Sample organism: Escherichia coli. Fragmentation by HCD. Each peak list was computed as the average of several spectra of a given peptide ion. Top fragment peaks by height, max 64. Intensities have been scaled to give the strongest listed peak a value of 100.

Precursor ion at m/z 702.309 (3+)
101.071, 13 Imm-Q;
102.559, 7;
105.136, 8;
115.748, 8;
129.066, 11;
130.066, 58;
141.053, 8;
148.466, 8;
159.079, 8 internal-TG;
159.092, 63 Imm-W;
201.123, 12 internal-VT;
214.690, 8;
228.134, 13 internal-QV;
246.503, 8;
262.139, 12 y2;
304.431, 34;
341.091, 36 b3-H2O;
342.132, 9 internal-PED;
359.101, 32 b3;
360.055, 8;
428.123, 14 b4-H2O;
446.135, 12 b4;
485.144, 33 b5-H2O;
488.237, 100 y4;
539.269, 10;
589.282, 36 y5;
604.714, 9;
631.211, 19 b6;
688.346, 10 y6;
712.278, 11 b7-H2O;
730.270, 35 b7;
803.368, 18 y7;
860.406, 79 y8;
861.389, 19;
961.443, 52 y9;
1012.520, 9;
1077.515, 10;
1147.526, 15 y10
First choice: C[Pyro-carbamidomethyl]SQSGQVLDWTGDVTPEDK
Probability: 99%
Modifications: cyclised carbamidomethylation on C1; Monoisotopic mass: 2103.9055 Da; Explained intensity: 74%; Order not fixed by the main ion series: C1-Q3, G5-Q6, L8-D9, P16-E17, D18-K19